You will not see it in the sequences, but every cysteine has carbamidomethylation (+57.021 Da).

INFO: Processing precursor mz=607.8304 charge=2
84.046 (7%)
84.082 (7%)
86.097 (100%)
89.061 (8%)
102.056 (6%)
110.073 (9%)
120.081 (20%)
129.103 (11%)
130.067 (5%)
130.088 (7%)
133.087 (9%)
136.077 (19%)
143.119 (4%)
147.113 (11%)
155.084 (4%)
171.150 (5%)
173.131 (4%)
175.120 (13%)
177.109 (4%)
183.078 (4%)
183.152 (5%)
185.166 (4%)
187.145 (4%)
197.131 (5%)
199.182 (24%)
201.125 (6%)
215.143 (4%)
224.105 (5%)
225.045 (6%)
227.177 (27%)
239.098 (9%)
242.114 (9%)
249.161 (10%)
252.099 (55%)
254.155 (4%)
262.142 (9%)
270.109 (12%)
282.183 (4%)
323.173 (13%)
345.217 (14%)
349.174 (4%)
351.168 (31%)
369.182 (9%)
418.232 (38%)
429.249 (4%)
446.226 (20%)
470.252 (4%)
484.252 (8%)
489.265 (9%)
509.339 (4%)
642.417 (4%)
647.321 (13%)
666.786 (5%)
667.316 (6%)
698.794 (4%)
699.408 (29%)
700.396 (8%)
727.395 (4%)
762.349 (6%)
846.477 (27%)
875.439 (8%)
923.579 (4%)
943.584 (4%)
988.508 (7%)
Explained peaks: imm L/I = 86.097 | b(3)-18 = 252.099 | y(4) = 418.232 | b(4)-18 = 351.168 | y(7) = 699.408 | y(8) = 846.477 | imm F = 120.081 | b(3) = 270.109 | y(1)-18 = 129.103 | y(1) = 147.113 | y(5) = 489.265 | a(3) = 242.114 | b(4) = 369.182 | imm K-17 = 84.082 | y(1)-17 = 130.088 | PLA internal = 282.183 | a(2) = 155.084 | FPLA internal = 429.249 | b(2) = 183.078
ID: (+27.99)-GPSVFPLAPSSK (confidence 85%)
Theoretical neutral mass: 1213.6343 Da | Cleavages seen: 7 of 11 | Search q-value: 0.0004 | Observed mass: 1213.646 Da

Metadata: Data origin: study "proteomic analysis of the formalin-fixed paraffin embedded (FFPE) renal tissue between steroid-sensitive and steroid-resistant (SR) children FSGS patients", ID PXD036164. The analysed material came from Homo sapiens. Recorded for this sample: material: kidney biopsy, formalin-fixed paraffin-embedded; clinical group: focal segmental glomerulosclerosis (children). Digested with trypsin. Fragmentation was carried out by HCD, with Q Exactive HF as the instrument.